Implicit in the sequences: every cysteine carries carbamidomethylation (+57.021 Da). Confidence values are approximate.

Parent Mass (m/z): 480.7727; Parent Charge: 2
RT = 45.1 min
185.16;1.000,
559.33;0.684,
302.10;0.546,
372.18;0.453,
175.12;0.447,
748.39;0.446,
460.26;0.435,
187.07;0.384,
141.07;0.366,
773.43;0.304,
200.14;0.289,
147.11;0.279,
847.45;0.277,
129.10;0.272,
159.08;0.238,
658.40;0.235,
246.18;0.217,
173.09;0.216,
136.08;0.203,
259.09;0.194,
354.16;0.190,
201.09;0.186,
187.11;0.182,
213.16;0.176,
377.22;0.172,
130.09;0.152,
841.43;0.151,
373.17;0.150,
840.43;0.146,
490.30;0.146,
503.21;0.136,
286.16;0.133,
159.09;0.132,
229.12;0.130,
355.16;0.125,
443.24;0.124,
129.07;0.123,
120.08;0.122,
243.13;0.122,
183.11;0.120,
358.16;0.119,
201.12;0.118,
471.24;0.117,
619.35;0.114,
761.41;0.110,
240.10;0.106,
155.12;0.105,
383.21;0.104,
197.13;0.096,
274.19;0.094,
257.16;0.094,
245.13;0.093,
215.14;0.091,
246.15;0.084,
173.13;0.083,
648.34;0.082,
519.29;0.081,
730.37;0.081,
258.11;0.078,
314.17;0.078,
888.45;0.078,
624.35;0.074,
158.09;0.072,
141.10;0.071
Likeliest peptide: IVEELMVK (prob. 99%)
PTMs: none
Elemental formula: C43H77N9O13S
Theoretical neutral mass: 959.5362 Da
Error: -5.5 ppm
Explained intensity: 34%
Bonds covered: 7 of 7
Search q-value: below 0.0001
Residues whose order the peaks leave open: none
Ions assigned: y1-H2O (129.10) | y1-NH3 (130.09) | y1 (147.11) | a2 (185.16) | b2 (213.16) | y2 (246.18) | int EEL-H2O (354.16) | int VEE (358.16) | int EEL (372.18) | y3 (377.22) | b4 (471.24) | y4 (490.30) | int EELM (503.21) | y5 (619.35) | y6-H2O (730.37) | y6 (748.39) | y7 (847.45)

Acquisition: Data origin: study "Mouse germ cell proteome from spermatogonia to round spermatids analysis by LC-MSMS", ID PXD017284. The specimen is from Mus musculus. Sample details: material: male germ cells; fraction: fraction 1. The proteins underwent trypsin digestion. The measurements used Q Exactive HF as the mass spectrometer and HCD for fragmentation.